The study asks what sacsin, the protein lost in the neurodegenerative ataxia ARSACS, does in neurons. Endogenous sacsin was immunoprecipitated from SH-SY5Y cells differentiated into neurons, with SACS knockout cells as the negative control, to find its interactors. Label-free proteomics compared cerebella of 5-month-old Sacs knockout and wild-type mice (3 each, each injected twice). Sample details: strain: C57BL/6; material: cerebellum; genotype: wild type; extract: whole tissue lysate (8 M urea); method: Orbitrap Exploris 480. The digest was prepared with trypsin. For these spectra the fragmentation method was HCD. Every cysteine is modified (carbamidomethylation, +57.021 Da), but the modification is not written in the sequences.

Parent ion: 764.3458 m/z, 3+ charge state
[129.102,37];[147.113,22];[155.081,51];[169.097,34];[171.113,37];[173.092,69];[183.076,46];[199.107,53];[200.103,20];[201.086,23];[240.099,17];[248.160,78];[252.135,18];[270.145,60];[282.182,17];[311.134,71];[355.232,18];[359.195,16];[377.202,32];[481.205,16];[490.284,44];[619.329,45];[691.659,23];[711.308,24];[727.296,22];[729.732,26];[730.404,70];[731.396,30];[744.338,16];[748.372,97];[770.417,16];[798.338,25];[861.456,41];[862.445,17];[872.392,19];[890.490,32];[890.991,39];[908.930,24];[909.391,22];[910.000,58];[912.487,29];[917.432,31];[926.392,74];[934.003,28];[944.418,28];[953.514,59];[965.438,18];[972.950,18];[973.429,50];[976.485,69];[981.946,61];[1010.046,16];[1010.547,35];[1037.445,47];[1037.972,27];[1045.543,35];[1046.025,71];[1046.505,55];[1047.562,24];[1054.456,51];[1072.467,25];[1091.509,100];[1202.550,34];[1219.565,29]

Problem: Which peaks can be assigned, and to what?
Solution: 129.10 (y1-H2O); 147.11 (y1); 173.09 (a2); 183.08 (b2-H2O); 200.10 (AQ internal); 201.09 (b2); 248.16 (y2); 311.13 (b3-H2O); 359.20 (y3-H2O); 377.20 (y3); 490.28 (y4); 619.33 (y5); 711.31 (b6-H2O); 748.37 (y6); 798.34 (b7-H2O); 861.46 (y7); 917.43 (y15^2+); 926.39 (b8-H2O); 972.95 (y16-H2O^2+); 973.43 (y16-NH3^2+); 976.49 (y8); 981.95 (y16^2+); 1054.46 (b9-H2O); 1072.47 (b9); 1091.51 (y9); 1202.55 (y10-NH3); 1219.57 (y10)

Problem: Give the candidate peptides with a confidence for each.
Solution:
  EAQEDRSQQQDDIEELETK	firm

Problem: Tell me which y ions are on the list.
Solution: y1, y2, y3, y4, y5, y6, y7, y8, y9, y10, y15 and y16.